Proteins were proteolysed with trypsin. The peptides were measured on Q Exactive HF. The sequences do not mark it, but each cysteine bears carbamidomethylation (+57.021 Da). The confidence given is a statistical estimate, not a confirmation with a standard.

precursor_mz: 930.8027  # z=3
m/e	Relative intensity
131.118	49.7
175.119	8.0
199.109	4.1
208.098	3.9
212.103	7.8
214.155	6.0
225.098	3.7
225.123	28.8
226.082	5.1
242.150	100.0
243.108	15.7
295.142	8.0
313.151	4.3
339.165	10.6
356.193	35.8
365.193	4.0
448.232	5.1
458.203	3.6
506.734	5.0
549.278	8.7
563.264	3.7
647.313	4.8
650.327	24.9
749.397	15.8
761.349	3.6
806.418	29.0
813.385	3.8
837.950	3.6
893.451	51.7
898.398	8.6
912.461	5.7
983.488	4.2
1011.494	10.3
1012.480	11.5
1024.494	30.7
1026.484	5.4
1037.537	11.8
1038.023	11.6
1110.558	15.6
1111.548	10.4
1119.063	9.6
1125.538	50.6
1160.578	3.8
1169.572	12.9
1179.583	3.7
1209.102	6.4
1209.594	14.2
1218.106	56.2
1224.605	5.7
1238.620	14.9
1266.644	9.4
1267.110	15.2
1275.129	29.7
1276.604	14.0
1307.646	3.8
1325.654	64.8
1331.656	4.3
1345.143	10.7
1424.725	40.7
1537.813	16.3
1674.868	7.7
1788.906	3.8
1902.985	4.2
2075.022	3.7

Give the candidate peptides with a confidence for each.
#1 LQNPTYGDLNHLVSLTMSGVTTCLR (prob. 99%)

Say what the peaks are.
[(175.119, "y1"), (199.109, "internal PT"), (212.103, "internal NP"), (214.155, "a2"), (225.123, "b2-NH3"), (242.150, "b2"), (243.108, "internal QN"), (295.142, "internal NPT-H2O"), (313.151, "internal NPT"), (339.165, "b3-NH3"), (356.193, "b3"), (365.193, "internal LNH"), (448.232, "y3"), (549.278, "y4"), (650.327, "y5"), (749.397, "y6"), (806.418, "y7"), (893.451, "y8"), (1024.494, "y9"), (1119.063, "y20 2+"), (1125.538, "y10"), (1160.578, "y21-H2O 2+"), (1169.572, "y21 2+"), (1209.102, "y22-H2O 2+"), (1209.594, "y22-NH3 2+"), (1218.106, "y22 2+"), (1238.620, "y11"), (1275.129, "y23 2+"), (1307.646, "y12-H2O"), (1325.654, "y12"), (1424.725, "y13"), (1537.813, "y14"), (1674.868, "y15"), (1788.906, "y16")]

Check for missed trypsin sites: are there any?
No.

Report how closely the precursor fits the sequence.
The expected m/z is 930.8020, making the error +0.8 ppm.